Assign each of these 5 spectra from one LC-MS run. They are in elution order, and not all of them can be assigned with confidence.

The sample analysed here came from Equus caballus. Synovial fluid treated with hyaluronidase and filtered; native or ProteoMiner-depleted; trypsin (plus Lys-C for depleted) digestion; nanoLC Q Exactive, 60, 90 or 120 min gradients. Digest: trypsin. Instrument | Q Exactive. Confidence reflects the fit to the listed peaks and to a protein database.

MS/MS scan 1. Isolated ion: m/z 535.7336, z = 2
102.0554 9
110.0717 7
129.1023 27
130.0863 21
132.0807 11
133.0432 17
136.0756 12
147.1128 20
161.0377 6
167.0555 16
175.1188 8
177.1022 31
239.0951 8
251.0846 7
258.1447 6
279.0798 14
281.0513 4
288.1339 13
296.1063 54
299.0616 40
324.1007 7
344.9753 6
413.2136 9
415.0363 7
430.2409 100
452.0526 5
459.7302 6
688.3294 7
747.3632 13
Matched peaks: 133.0432 is a1; 136.0756 is immonium Y; 175.1188 is y1; 296.1063 is a2; 324.1007 is b2; 413.2136 is y4-NH3; 430.2409 is y4; 747.3632 is y7
Proposed peptide: C(+57.02)YTTDPGTR
Confidence in the match: uncertain, 60%

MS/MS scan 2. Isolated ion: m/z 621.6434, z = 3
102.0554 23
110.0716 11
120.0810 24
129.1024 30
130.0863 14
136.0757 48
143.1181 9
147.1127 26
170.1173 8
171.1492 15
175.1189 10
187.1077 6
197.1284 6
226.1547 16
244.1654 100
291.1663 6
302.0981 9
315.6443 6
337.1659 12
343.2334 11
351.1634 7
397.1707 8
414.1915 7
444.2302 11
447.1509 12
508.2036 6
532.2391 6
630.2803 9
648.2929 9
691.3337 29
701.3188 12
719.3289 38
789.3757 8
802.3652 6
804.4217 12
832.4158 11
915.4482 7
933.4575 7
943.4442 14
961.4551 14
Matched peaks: 102.0554 is immonium E; 120.0810 is immonium F; 129.1024 is y1-H2O; 130.0863 is y1-NH3; 136.0757 is immonium Y; 147.1127 is y1; 197.1284 is internal VP; 226.1547 is y2-H2O; 244.1654 is y2; 315.6443 is b5-H2O^2+; 343.2334 is y3; 351.1634 is b6-H2O^2+; 397.1707 is internal LD(-18.01)EG; 414.1915 is b3; 447.1509 is internal D(-18.01)EGY; 630.2803 is b5-H2O; 648.2929 is b5; 691.3337 is a6; 701.3188 is b6-H2O; 719.3289 is b6; 789.3757 is y7; 804.4217 is a7; 832.4158 is b7; 933.4575 is a8; 943.4442 is b8-H2O; 961.4551 is b8
Proposed peptide: RPC(+57.02)FSALELD(-18.01)EGYVPK
Confidence in the match: favoured, 75%
Next best: RPC(+57.02)FSALELDE(-18.01)GYVPK (outside chance, 10%)

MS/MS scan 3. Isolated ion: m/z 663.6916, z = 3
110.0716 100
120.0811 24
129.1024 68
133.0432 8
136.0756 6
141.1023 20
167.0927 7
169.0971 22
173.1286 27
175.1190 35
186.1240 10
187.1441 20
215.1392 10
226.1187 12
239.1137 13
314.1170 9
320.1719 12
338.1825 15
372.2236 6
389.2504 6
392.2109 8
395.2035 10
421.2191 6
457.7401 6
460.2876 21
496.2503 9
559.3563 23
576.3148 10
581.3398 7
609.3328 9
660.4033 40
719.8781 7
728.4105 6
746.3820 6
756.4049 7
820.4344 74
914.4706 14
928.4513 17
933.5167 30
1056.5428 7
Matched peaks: none
Proposed peptide: none found

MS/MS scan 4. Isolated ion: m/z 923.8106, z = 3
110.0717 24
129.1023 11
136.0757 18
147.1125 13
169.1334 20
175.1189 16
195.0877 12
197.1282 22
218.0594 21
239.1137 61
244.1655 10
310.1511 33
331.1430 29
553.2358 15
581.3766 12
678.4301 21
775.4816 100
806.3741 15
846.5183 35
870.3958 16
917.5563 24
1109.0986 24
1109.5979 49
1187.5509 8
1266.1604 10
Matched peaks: 110.0717 is immonium H; 169.1334 is internal PV-CO; 175.1189 is y1; 197.1282 is internal PV; 239.1137 is b2; 310.1511 is b3; 553.2358 is b6; 581.3766 is y5; 678.4301 is y6; 775.4816 is y7; 846.5183 is y8; 870.3958 is b18^2+; 917.5563 is y9; 1109.0986 is y22^2+; 1109.5979 is y22^2+ isotope; 1266.1604 is y26^2+
Proposed peptide: THAAGDPSGPSAPVTIEELAAPPPPVLR and a sodium ion in place of a proton (+21.982 Da), position not fixed by the fragments
Confidence in the match: uncertain, 40%

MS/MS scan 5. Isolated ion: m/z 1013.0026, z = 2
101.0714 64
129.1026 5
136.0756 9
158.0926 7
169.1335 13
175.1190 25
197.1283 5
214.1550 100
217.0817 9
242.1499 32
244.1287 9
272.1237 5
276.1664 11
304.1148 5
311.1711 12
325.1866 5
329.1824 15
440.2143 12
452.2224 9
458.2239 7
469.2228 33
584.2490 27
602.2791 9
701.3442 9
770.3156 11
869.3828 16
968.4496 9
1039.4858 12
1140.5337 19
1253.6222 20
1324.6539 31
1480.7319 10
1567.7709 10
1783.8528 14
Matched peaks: 101.0714 is a1; 136.0756 is immonium Y; 158.0926 is y1-NH3; 175.1190 is y1; 214.1550 is a2; 217.0817 is internal SE; 242.1499 is b2; 244.1287 is internal SGV; 304.1148 is internal SES; 311.1711 is b3-H2O; 329.1824 is b3; 440.2143 is b4-H2O; 458.2239 is b4; 469.2228 is y3; 584.2490 is y4; 602.2791 is b6; 701.3442 is b7; 770.3156 is y6; 869.3828 is y7; 968.4496 is y8; 1039.4858 is y9; 1140.5337 is y10; 1253.6222 is y11; 1324.6539 is y12; 1567.7709 is y15; 1783.8528 is y17
Proposed peptide: (+57.02)-AISESGVALTAVVADDYMR
Confidence in the match: favoured, 70%